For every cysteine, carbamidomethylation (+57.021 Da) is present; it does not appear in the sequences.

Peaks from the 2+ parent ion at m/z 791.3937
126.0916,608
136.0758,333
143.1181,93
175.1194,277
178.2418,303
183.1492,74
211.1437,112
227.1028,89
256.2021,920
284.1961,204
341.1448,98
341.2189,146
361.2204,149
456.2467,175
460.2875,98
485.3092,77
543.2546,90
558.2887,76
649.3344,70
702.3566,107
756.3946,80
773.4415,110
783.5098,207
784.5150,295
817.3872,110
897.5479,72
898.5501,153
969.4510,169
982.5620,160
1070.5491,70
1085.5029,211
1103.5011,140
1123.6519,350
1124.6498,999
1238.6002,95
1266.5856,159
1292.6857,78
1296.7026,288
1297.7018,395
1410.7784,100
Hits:
#1 RGPEYVDQASYLAL - low
Matched peaks:
126.0916,608 (?)
136.0758,333 (imm. Y)
143.1181,93 (?)
175.1194,277 (?)
178.2418,303 (?)
183.1492,74 (?)
211.1437,112 (?)
227.1028,89 (?)
256.2021,920 (?)
284.1961,204 (?)
341.1448,98 (?)
341.2189,146 (?)
361.2204,149 (?)
456.2467,175 (?)
460.2875,98 (?)
485.3092,77 (?)
543.2546,90 (b10-H2O 2+)
558.2887,76 (?)
649.3344,70 (?)
702.3566,107 (b6)
756.3946,80 (?)
773.4415,110 (?)
783.5098,207 (?)
784.5150,295 (?)
817.3872,110 (b7)
897.5479,72 (?)
898.5501,153 (?)
969.4510,169 (?)
982.5620,160 (?)
1070.5491,70 (?)
1085.5029,211 (b10-H2O)
1103.5011,140 (b10)
1123.6519,350 (?)
1124.6498,999 (?)
1238.6002,95 (?)
1266.5856,159 (b11)
1292.6857,78 (?)
1296.7026,288 (?)
1297.7018,395 (?)
1410.7784,100 (?)

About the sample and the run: Sample organism: Moorella thermoacetica ATCC 39073. Experimental condition: strain: ATCC 39073. The digest was prepared with trypsin. Which instrument and fragmentation? Orbitrap Fusion Lumos and HCD.